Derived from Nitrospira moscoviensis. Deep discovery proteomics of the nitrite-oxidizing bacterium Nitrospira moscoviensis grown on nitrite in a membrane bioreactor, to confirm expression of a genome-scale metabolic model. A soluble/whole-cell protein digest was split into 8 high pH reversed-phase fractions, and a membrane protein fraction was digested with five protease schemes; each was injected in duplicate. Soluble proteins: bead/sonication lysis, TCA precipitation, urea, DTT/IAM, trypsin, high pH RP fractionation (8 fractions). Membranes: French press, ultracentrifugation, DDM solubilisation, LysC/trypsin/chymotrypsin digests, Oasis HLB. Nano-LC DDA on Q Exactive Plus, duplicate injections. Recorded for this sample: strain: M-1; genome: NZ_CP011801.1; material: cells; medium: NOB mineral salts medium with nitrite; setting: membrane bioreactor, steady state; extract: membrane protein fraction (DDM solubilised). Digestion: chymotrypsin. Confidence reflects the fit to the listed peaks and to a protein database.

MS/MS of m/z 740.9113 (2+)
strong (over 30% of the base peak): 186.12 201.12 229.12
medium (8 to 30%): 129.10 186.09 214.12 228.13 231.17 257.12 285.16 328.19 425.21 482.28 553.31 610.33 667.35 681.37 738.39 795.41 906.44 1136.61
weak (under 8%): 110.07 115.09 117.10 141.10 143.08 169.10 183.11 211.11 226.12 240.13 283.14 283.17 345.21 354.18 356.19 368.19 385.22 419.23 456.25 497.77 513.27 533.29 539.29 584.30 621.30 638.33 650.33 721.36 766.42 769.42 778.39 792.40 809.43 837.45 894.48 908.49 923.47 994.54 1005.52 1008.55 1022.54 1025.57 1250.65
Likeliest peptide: DIVQGAKGPQAANVL (prob. 0.99)
Chemical formula: C64H109N19O21; Calculated monoisotopic mass: 1479.8045 Da; Taxon: Nitrospira moscoviensis; Observed mass: 1479.808 Da
Labelled peaks: [(231.17, "y2 +VL"), (345.21, "y3 +N"), (1025.57, "y11"), (229.12, "b2 +DI"), (328.19, "b3 +V"), (456.25, "b4 +Q"), (513.27, "b5 +G"), (584.30, "b6 +A"), (769.42, "b8 +KG"), (994.54, "b10 +PQ"), (497.77, "b10^2"), (533.29, "b11^2 +A"), (1136.61, "b12 +A"), (1250.65, "b13 +N"), (1008.55, "y11-NH3"), (211.11, "b2-H2O"), (201.12, "a2"), (115.09, "internal-AA-CO"), (143.08, "internal-AA"), (186.09, "internal-QG"), (186.12, "internal-KG"), (214.12, "internal-NV"), (226.12, "internal-PQ"), (228.13, "internal-VQ"), (257.12, "internal-QGA"), (283.14, "internal-GPQ"), (285.16, "internal-VQG"), (354.18, "internal-GPQA"), (356.19, "internal-VQGA"), (368.19, "internal-PQAA"), (385.22, "internal-QGAK")]